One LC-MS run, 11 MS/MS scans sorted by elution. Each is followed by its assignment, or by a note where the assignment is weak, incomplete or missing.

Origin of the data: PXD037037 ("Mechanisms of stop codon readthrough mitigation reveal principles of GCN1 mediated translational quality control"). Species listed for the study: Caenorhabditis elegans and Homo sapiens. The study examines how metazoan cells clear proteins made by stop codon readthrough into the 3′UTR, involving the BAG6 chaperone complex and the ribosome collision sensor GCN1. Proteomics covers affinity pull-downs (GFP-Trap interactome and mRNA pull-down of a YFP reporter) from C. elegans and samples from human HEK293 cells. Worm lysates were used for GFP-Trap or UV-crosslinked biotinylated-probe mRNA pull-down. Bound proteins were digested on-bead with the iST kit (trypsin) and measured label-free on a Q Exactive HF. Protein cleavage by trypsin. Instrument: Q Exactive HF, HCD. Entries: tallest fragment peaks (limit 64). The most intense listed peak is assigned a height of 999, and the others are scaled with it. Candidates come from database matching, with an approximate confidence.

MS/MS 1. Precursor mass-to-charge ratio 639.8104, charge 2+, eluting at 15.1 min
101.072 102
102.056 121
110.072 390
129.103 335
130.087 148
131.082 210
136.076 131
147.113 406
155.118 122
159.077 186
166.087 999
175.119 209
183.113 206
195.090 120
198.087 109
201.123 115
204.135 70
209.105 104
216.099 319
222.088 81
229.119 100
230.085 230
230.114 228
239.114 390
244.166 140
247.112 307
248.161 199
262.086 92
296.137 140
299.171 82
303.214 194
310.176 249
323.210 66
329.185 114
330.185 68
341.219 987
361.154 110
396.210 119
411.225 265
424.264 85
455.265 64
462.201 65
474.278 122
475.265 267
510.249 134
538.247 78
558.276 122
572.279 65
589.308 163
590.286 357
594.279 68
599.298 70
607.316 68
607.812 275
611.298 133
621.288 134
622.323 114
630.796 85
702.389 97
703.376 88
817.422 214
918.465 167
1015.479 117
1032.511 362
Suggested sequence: VM[Oxidation]NTNIDGN[Deamidated]RK, probability 50% / VM[Oxidation]NTN[Deamidated]IDGNRK, probability 40%
The site of the modification is ambiguous.
Organism: Caenorhabditis elegans
Neutral mass: 1277.606 Da
Peak labels for the first candidate:
101.072 102 ?
102.056 121 ?
110.072 390 ?
129.103 335 y1-H2O
130.087 148 y1-NH3
131.082 210 ?
136.076 131 ?
147.113 406 y1
155.118 122 ?
159.077 186 ?
166.087 999 ?
175.119 209 ?
183.113 206 b2-CH4SO
195.090 120 ?
198.087 109 ?
201.123 115 ?
204.135 70 ?
209.105 104 ?
216.099 319 ?
222.088 81 ?
229.119 100 ?
230.085 230 ?
230.114 228 ?
239.114 390 ?
244.166 140 ?
247.112 307 b2
248.161 199 ?
262.086 92 ?
296.137 140 ?
299.171 82 ?
303.214 194 y2
310.176 249 ?
323.210 66 ?
329.185 114 int TNI
330.185 68 ?
341.219 987 ?
361.154 110 b3
396.210 119 ?
411.225 265 ?
424.264 85 ?
455.265 64 ?
462.201 65 b4
474.278 122 ?
475.265 267 y4
510.249 134 ?
538.247 78 ?
558.276 122 ?
572.279 65 y5-H2O
589.308 163 ?
590.286 357 y5
594.279 68 ?
599.298 70 ?
607.316 68 ?
607.812 275 p-CH4SO++
611.298 133 ?
621.288 134 ?
622.323 114 ?
630.796 85 p-H2O++
702.389 97 ?
703.376 88 y6
817.422 214 y7
918.465 167 y8
1015.479 117 y9-NH3
1032.511 362 y9

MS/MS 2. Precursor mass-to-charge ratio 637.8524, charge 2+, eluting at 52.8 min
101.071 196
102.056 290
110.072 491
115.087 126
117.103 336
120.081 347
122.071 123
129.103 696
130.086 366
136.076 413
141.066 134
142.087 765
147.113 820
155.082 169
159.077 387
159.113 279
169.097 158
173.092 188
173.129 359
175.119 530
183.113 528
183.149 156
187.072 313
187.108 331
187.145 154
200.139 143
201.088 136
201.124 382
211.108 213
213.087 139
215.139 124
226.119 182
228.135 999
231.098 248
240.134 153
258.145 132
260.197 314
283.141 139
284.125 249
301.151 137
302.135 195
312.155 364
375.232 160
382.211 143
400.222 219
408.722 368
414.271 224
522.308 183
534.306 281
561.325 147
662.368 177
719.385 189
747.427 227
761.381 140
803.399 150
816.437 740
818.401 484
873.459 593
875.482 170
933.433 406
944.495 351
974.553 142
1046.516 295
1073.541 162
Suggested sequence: K[Carboxymethyl]NVQSVATELK, probability 75%
Neutral mass: 1273.690 Da
Peak labels:
101.071 196 imm. Q
102.056 290 imm. E
110.072 491 ?
115.087 126 ?
117.103 336 ?
120.081 347 ?
122.071 123 ?
129.103 696 y1-H2O
130.086 366 y1-NH3
136.076 413 ?
141.066 134 ?
142.087 765 ?
147.113 820 y1
155.082 169 ?
159.077 387 ?
159.113 279 a1
169.097 158 ?
173.092 188 ?
173.129 359 ?
175.119 530 ?
183.113 528 ?
183.149 156 ?
187.072 313 ?
187.108 331 ?
187.145 154 ?
200.139 143 ?
201.088 136 ?
201.124 382 ?
211.108 213 ?
213.087 139 ?
215.139 124 ?
226.119 182 ?
228.135 999 ?
231.098 248 ?
240.134 153 ?
258.145 132 ?
260.197 314 y2
283.141 139 b2-H2O
284.125 249 b2-NH3
301.151 137 b2
302.135 195 ?
312.155 364 ?
375.232 160 ?
382.211 143 b3-H2O
400.222 219 b3
408.722 368 ?
414.271 224 ?
522.308 183 ?
534.306 281 ?
561.325 147 y5
662.368 177 ?
719.385 189 ?
747.427 227 y7
761.381 140 ?
803.399 150 ?
816.437 740 ?
818.401 484 ?
873.459 593 ?
875.482 170 y8
933.433 406 ?
944.495 351 ?
974.553 142 y9
1046.516 295 ?
1073.541 162 ?

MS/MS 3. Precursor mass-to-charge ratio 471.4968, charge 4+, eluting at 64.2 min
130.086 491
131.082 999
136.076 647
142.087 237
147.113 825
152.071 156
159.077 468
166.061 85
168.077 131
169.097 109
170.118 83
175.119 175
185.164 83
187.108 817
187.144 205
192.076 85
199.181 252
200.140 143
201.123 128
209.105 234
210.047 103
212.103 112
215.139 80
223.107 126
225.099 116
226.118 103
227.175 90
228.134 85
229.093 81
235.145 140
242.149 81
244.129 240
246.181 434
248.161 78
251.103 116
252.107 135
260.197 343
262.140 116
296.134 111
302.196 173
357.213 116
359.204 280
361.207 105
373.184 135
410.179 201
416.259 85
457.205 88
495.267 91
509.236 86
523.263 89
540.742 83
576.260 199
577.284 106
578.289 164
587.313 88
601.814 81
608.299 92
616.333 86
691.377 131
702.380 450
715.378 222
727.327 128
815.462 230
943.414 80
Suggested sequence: SAASHNIGSGK[Carboxymethyl]LGGNLDVK, probability 35%
Neutral mass: 1881.958 Da
Peak labels:
130.086 491 y1-NH3
131.082 999 a2
136.076 647 ?
142.087 237 ?
147.113 825 y1
152.071 156 ?
159.077 468 b2
166.061 85 ?
168.077 131 ?
169.097 109 ?
170.118 83 ?
175.119 175 ?
185.164 83 ?
187.108 817 ?
187.144 205 ?
192.076 85 ?
199.181 252 ?
200.140 143 ?
201.123 128 ?
209.105 234 ?
210.047 103 ?
212.103 112 b3-H2O
215.139 80 ?
223.107 126 ?
225.099 116 ?
226.118 103 ?
227.175 90 ?
228.134 85 int LGG
229.093 81 int GGN
235.145 140 ?
242.149 81 ?
244.129 240 ?
246.181 434 y2
248.161 78 ?
251.103 116 ?
252.107 135 ?
260.197 343 ?
262.140 116 ?
296.134 111 int ASH
302.196 173 ?
357.213 116 int GK[Carboxymethyl]L
359.204 280 ?
361.207 105 y3
373.184 135 ?
410.179 201 int ASHN
416.259 85 ?
457.205 88 ?
495.267 91 ?
509.236 86 ?
523.263 89 ?
540.742 83 ?
576.260 199 ?
577.284 106 ?
578.289 164 ?
587.313 88 ?
601.814 81 y12++
608.299 92 ?
616.333 86 ?
691.377 131 ?
702.380 450 y7
715.378 222 y14++
727.327 128 ?
815.462 230 y8
943.414 80 ?

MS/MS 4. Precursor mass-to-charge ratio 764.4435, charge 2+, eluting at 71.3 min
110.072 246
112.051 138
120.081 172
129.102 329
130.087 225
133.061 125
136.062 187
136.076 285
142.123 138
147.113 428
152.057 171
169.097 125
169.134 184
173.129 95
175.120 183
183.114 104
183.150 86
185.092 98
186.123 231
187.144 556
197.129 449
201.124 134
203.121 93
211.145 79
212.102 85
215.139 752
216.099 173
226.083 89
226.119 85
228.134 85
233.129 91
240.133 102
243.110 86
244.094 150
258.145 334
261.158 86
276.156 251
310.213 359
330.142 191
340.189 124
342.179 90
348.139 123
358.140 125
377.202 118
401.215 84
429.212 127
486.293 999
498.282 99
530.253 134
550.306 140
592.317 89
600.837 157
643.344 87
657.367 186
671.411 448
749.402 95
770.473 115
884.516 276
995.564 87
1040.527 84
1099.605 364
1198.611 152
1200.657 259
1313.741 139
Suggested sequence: LTLTSQNVK[Carbamidomethyl]PLEK, probability 90%
Calculated mass: 1526.8668 Da
Backbone bonds with an ion: 9 of 12
Organism: Caenorhabditis elegans
Neutral mass: 1526.872 Da
Peak labels:
110.072 246 ?
112.051 138 ?
120.081 172 ?
129.102 329 y1-H2O
130.087 225 y1-NH3
133.061 125 ?
136.062 187 ?
136.076 285 ?
142.123 138 ?
147.113 428 y1
152.057 171 ?
169.097 125 ?
169.134 184 ?
173.129 95 ?
175.120 183 ?
183.114 104 ?
183.150 86 int PL-CO
185.092 98 ?
186.123 231 ?
187.144 556 a2
197.129 449 b2-H2O
201.124 134 ?
203.121 93 ?
211.145 79 int PL
212.102 85 ?
215.139 752 b2
216.099 173 int SQ
226.083 89 ?
226.119 85 ?
228.134 85 ?
233.129 91 ?
240.133 102 ?
243.110 86 int QN
244.094 150 ?
258.145 334 y2-H2O
261.158 86 ?
276.156 251 y2
310.213 359 b3-H2O
330.142 191 int SQN
340.189 124 int PLE
342.179 90 int QNV
348.139 123 ?
358.140 125 ?
377.202 118 ?
401.215 84 ?
429.212 127 int SQNV
486.293 999 y4
498.282 99 y8-NH3++
530.253 134 ?
550.306 140 y9++
592.317 89 y10-NH3++
600.837 157 y10++
643.344 87 ?
657.367 186 y11++
671.411 448 y5
749.402 95 ?
770.473 115 y6
884.516 276 y7
995.564 87 y8-NH3
1040.527 84 ?
1099.605 364 y9
1198.611 152 ?
1200.657 259 y10
1313.741 139 y11

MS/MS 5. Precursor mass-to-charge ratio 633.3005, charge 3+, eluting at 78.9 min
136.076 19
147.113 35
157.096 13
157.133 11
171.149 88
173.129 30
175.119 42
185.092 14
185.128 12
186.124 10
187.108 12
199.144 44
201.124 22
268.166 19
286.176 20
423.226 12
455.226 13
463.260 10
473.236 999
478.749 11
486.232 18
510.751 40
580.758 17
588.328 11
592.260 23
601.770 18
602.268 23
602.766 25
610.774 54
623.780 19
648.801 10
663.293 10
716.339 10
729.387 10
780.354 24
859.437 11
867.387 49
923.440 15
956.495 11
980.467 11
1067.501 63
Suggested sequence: DKEEYEIVEVDEGTNK with an M+1 precursor, probability 45% / VVEC[Carbamidomethyl]IDHGMDGMHVAVK with an M+1 precursor, probability 10%
Different peptides fit this precursor.
Neutral mass: 1896.880 Da (M+1 peak)
Peak labels for the first candidate:
136.076 19 imm. Y
147.113 35 y1
157.096 13 ?
157.133 11 ?
171.149 88 ?
173.129 30 ?
175.119 42 ?
185.092 14 ?
185.128 12 ?
186.124 10 ?
187.108 12 ?
199.144 44 ?
201.124 22 ?
268.166 19 ?
286.176 20 ?
423.226 12 ?
455.226 13 ?
463.260 10 ?
473.236 999 ?
478.749 11 ?
486.232 18 ?
510.751 40 ?
580.758 17 ?
588.328 11 ?
592.260 23 ?
601.770 18 ?
602.268 23 ?
602.766 25 ?
610.774 54 ?
623.780 19 ?
648.801 10 ?
663.293 10 y6
716.339 10 ?
729.387 10 ?
780.354 24 ?
859.437 11 ?
867.387 49 b15-NH3++
923.440 15 ?
956.495 11 ?
980.467 11 ?
1067.501 63 ?

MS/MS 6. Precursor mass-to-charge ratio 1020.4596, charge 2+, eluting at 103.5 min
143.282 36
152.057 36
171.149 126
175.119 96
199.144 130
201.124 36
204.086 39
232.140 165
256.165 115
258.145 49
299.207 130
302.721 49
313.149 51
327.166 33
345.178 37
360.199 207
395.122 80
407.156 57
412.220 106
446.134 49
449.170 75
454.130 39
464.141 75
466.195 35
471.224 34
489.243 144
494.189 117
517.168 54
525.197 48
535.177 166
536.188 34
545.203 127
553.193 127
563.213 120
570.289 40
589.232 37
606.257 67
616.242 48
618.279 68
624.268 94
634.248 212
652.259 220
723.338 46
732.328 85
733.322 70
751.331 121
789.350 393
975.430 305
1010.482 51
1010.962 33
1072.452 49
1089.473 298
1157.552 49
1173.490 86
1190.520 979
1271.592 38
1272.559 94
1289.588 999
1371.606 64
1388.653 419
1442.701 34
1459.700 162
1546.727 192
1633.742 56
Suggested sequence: VVGC[Trioxidation]SSAVVTNWGNEEQGR, probability 90%
Calculated mass: 2038.9014 Da
Backbone bonds with an ion: 17 of 18
Organism: Caenorhabditis elegans
Neutral mass: 2038.905 Da
Peak labels:
143.282 36 ?
152.057 36 ?
171.149 126 a2
175.119 96 y1
199.144 130 b2
201.124 36 int VT
204.086 39 ?
232.140 165 y2
256.165 115 b3
258.145 49 int SAV
299.207 130 ?
302.721 49 ?
313.149 51 ?
327.166 33 ?
345.178 37 int SSAV
360.199 207 y3
395.122 80 int VGC[Trioxidation]S
407.156 57 b4
412.220 106 ?
446.134 49 ?
449.170 75 ?
454.130 39 ?
464.141 75 ?
466.195 35 a5
471.224 34 ?
489.243 144 y4
494.189 117 b5
517.168 54 ?
525.197 48 ?
535.177 166 ?
536.188 34 ?
545.203 127 ?
553.193 127 ?
563.213 120 b6-H2O
570.289 40 ?
589.232 37 ?
606.257 67 ?
616.242 48 ?
618.279 68 y5
624.268 94 a7
634.248 212 b7-H2O
652.259 220 b7
723.338 46 a8
732.328 85 y6
733.322 70 b8-H2O
751.331 121 b8
789.350 393 y7
975.430 305 y8
1010.482 51 ?
1010.962 33 ?
1072.452 49 y9-NH3
1089.473 298 y9
1157.552 49 ?
1173.490 86 y10-NH3
1190.520 979 y10
1271.592 38 ?
1272.559 94 y11-NH3
1289.588 999 y11
1371.606 64 ?
1388.653 419 y12
1442.701 34 ?
1459.700 162 y13
1546.727 192 y14
1633.742 56 ?

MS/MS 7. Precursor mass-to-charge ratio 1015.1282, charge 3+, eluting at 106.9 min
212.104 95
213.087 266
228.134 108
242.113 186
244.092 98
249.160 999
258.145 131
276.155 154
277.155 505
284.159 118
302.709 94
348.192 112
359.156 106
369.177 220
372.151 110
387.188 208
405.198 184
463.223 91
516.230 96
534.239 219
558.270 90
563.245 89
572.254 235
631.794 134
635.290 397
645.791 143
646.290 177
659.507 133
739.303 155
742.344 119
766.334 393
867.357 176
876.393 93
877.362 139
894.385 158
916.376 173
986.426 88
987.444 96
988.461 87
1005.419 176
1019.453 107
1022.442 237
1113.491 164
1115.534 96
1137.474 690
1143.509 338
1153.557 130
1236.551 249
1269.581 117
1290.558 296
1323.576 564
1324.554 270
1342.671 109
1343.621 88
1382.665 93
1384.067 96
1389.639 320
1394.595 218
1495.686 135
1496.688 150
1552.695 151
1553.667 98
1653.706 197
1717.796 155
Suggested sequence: YLADNDSHVQFVTGTASVDQQMTEEEK with an M+1 precursor, probability 99%
Calculated mass: 3041.3560 Da
Backbone bonds with an ion: 20 of 26
Organism: Caenorhabditis elegans
Neutral mass: 3042.363 Da (M+1 peak)
Peak labels:
212.104 95 ?
213.087 266 ?
228.134 108 int VQ
242.113 186 ?
244.092 98 int DQ
249.160 999 a2
258.145 131 y2-H2O
276.155 154 y2
277.155 505 b2
284.159 118 ?
302.709 94 ?
348.192 112 b3
359.156 106 ?
369.177 220 ?
372.151 110 int DQQ
387.188 208 y3-H2O
405.198 184 y3
463.223 91 b4
516.230 96 y4-H2O
534.239 219 y4
558.270 90 ?
563.245 89 b10-H2O++
572.254 235 b10++
631.794 134 ?
635.290 397 y5
645.791 143 b11++
646.290 177 b11++ M+1
659.507 133 ?
739.303 155 ?
742.344 119 ?
766.334 393 y6
867.357 176 ?
876.393 93 y7-H2O
877.362 139 y7-NH3
894.385 158 y7
916.376 173 b8
986.426 88 ?
987.444 96 ?
988.461 87 ?
1005.419 176 y8-NH3
1019.453 107 ?
1022.442 237 y8
1113.491 164 ?
1115.534 96 ?
1137.474 690 y9
1143.509 338 b10
1153.557 130 ?
1236.551 249 y10
1269.581 117 ?
1290.558 296 b11
1323.576 564 y11
1324.554 270 ?
1342.671 109 ?
1343.621 88 ?
1382.665 93 ?
1384.067 96 ?
1389.639 320 b12
1394.595 218 y12
1495.686 135 y13
1496.688 150 y13 M+1
1552.695 151 y14
1553.667 98 ?
1653.706 197 y15
1717.796 155 ?

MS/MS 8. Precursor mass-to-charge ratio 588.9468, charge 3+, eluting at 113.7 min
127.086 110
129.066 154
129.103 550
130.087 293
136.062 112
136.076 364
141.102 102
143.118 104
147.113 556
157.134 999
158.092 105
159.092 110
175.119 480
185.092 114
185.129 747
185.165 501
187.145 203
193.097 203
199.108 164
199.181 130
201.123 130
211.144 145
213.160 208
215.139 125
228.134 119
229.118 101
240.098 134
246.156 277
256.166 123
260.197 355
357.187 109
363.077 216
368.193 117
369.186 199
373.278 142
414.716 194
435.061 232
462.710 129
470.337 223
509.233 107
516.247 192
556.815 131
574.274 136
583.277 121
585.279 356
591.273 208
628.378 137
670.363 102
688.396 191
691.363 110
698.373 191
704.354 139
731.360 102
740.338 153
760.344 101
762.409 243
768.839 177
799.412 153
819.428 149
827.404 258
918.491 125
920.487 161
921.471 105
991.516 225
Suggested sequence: ALTTIWAEHLSEEAR plus a calcium ion in place of two protons (+37.947 Da), site not determined, probability 40%
Neutral mass: 1763.819 Da
Peak labels:
127.086 110 ?
129.066 154 ?
129.103 550 ?
130.087 293 ?
136.062 112 ?
136.076 364 ?
141.102 102 ?
143.118 104 ?
147.113 556 ?
157.134 999 a2
158.092 105 y1-NH3
159.092 110 imm. W
175.119 480 y1
185.092 114 ?
185.129 747 b2
185.165 501 ?
187.145 203 ?
193.097 203 ?
199.108 164 ?
199.181 130 ?
201.123 130 ?
211.144 145 ?
213.160 208 ?
215.139 125 ?
228.134 119 ?
229.118 101 ?
240.098 134 ?
246.156 277 y2
256.166 123 ?
260.197 355 ?
357.187 109 y3-H2O
363.077 216 ?
368.193 117 ?
369.186 199 ?
373.278 142 ?
414.716 194 ?
435.061 232 ?
462.710 129 ?
470.337 223 ?
509.233 107 ?
516.247 192 ?
556.815 131 ?
574.274 136 ?
583.277 121 p-NH3+++
585.279 356 ?
591.273 208 y5
628.378 137 ?
670.363 102 ?
688.396 191 ?
691.363 110 ?
698.373 191 ?
704.354 139 y6
731.360 102 ?
740.338 153 y12++
760.344 101 b13++
762.409 243 ?
768.839 177 ?
799.412 153 ?
819.428 149 ?
827.404 258 ?
918.491 125 ?
920.487 161 ?
921.471 105 ?
991.516 225 ?

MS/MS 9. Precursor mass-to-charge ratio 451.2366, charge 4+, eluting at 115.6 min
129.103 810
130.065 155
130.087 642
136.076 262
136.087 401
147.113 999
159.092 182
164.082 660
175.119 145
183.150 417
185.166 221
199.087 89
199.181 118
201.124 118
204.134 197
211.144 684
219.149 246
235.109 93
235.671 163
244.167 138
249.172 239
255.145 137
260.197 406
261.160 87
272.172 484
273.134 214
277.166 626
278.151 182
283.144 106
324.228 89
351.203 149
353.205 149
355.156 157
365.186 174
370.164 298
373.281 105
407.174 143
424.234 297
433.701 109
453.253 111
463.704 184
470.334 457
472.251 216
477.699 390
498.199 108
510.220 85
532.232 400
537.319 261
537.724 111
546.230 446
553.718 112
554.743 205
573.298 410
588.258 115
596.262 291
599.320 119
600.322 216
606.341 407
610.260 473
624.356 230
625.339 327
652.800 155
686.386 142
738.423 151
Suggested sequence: LVETLC[Carbamidomethyl]AEHQIPLIK + a calcium ion in place of two protons (+37.947 Da) (site open), probability 40%
Neutral mass: 1800.917 Da
Peak labels:
129.103 810 y1-H2O
130.065 155 ?
130.087 642 y1-NH3
136.076 262 ?
136.087 401 ?
147.113 999 y1
159.092 182 ?
164.082 660 ?
175.119 145 ?
183.150 417 ?
185.166 221 a2
199.087 89 ?
199.181 118 ?
201.124 118 ?
204.134 197 ?
211.144 684 ?
219.149 246 ?
235.109 93 ?
235.671 163 y4++
244.167 138 ?
249.172 239 ?
255.145 137 ?
260.197 406 y2
261.160 87 ?
272.172 484 ?
273.134 214 ?
277.166 626 ?
278.151 182 ?
283.144 106 ?
324.228 89 int IPL
351.203 149 ?
353.205 149 ?
355.156 157 ?
365.186 174 ?
370.164 298 ?
373.281 105 y3
407.174 143 ?
424.234 297 ?
433.701 109 ?
453.253 111 ?
463.704 184 ?
470.334 457 y4
472.251 216 ?
477.699 390 ?
498.199 108 ?
510.220 85 ?
532.232 400 ?
537.319 261 ?
537.724 111 ?
546.230 446 b9++
553.718 112 ?
554.743 205 ?
573.298 410 ?
588.258 115 ?
596.262 291 ?
599.320 119 ?
600.322 216 ?
606.341 407 ?
610.260 473 b10++
624.356 230 ?
625.339 327 ?
652.800 155 ?
686.386 142 ?
738.423 151 ?

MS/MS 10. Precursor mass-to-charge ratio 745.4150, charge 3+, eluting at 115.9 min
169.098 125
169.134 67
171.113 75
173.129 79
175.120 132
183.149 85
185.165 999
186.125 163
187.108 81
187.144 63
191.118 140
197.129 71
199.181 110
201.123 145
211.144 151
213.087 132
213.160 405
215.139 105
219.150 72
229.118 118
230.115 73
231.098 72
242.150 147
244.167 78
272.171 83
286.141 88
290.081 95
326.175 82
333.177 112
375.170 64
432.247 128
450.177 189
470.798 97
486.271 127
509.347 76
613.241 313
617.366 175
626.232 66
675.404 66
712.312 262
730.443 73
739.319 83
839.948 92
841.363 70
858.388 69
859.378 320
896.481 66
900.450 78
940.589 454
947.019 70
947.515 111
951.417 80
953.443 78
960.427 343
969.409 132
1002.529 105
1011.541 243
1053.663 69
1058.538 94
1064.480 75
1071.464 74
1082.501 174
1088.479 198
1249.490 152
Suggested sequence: LVETLC[Carbamidomethyl]AEHQIPLIK[Carbamidomethyl]VADK, probability 90%
Calculated mass: 2233.2140 Da
Backbone bonds with an ion: 10 of 18
Organism: Caenorhabditis elegans
Neutral mass: 2233.223 Da
Peak labels:
169.098 125 ?
169.134 67 ?
171.113 75 ?
173.129 79 ?
175.120 132 ?
183.149 85 ?
185.165 999 a2
186.125 163 ?
187.108 81 ?
187.144 63 ?
191.118 140 ?
197.129 71 ?
199.181 110 ?
201.123 145 ?
211.144 151 ?
213.087 132 ?
213.160 405 b2
215.139 105 ?
219.150 72 ?
229.118 118 ?
230.115 73 ?
231.098 72 ?
242.150 147 ?
244.167 78 ?
272.171 83 ?
286.141 88 int VAD
290.081 95 ?
326.175 82 ?
333.177 112 y3
375.170 64 int TLC[Carbamidomethyl]
432.247 128 y4
450.177 189 ?
470.798 97 y8++
486.271 127 ?
509.347 76 int PLIK[Carbamidomethyl]
613.241 313 ?
617.366 175 y5
626.232 66 ?
675.404 66 ?
712.312 262 ?
730.443 73 y6
739.319 83 ?
839.948 92 y14++
841.363 70 ?
858.388 69 ?
859.378 320 ?
896.481 66 y15++
900.450 78 ?
940.589 454 y8
947.019 70 y16++
947.515 111 y16++ M+1
951.417 80 ?
953.443 78 ?
960.427 343 ?
969.409 132 ?
1002.529 105 y17-H2O++
1011.541 243 y17++
1053.663 69 y9
1058.538 94 ?
1064.480 75 ?
1071.464 74 ?
1082.501 174 ?
1088.479 198 ?
1249.490 152 ?

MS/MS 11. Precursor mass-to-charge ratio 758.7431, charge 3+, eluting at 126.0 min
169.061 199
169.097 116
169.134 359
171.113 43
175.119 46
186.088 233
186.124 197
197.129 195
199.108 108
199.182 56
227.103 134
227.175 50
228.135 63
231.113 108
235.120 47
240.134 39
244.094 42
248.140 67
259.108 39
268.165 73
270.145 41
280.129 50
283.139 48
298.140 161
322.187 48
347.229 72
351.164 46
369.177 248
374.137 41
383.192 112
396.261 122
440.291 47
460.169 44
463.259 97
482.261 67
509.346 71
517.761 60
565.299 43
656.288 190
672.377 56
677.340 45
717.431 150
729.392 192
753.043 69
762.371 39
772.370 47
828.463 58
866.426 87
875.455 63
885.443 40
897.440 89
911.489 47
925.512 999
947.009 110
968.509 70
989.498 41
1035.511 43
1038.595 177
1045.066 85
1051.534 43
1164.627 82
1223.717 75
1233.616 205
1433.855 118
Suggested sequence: GQPVADTGDPIK[Carbamidomethyl]IPVGPETLGR, probability 90%
Calculated mass: 2273.2016 Da
Backbone bonds with an ion: 12 of 21
Organism: Caenorhabditis elegans
Neutral mass: 2273.207 Da
Peak labels:
169.061 199 b2-NH3
169.097 116 ?
169.134 359 ?
171.113 43 ?
175.119 46 y1
186.088 233 b2
186.124 197 ?
197.129 195 ?
199.108 108 ?
199.182 56 ?
227.103 134 ?
227.175 50 ?
228.135 63 ?
231.113 108 ?
235.120 47 ?
240.134 39 ?
244.094 42 ?
248.140 67 ?
259.108 39 ?
268.165 73 int PVA
270.145 41 ?
280.129 50 ?
283.139 48 b3
298.140 161 ?
322.187 48 ?
347.229 72 ?
351.164 46 ?
369.177 248 ?
374.137 41 ?
383.192 112 int PVAD
396.261 122 int PIK[Carbamidomethyl]
440.291 47 ?
460.169 44 ?
463.259 97 y9++
482.261 67 ?
509.346 71 int PIK[Carbamidomethyl]I
517.761 60 ?
565.299 43 ?
656.288 190 ?
672.377 56 y6
677.340 45 ?
717.431 150 y13++
729.392 192 y7
753.043 69 ?
762.371 39 ?
772.370 47 ?
828.463 58 y8
866.426 87 ?
875.455 63 ?
885.443 40 ?
897.440 89 ?
911.489 47 y17++
925.512 999 y9
947.009 110 y18++
968.509 70 ?
989.498 41 ?
1035.511 43 ?
1038.595 177 y10
1045.066 85 y20++
1051.534 43 ?
1164.627 82 ?
1223.717 75 y11
1233.616 205 ?
1433.855 118 y13